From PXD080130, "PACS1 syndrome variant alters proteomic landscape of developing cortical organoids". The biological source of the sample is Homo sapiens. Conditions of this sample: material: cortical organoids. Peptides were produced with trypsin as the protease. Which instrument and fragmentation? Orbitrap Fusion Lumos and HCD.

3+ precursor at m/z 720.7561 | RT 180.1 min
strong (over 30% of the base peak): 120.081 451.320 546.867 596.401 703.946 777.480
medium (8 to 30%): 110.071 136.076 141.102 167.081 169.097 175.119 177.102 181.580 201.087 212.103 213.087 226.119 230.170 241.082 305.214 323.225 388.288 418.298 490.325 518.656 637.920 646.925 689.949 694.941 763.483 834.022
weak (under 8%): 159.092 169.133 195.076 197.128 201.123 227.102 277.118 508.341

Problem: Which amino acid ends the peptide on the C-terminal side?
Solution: Alanine, written A.

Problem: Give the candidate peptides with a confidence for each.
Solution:
#1 [TMTpro]-LK[TMTpro]EIVTNFLAGFEA (high)

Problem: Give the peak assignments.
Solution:
b1 418.298
b3++ 490.325
b4++ 546.867
b5++ 596.401
b6++ 646.925
b7++ 703.946
b8++ 777.480
b9++ 834.022
y2-H2O 201.087
b6-H2O++ 637.920
b7-H2O++ 694.941
internal VT 201.123
internal FE 277.118
F immonium 120.081
intact tag 305.214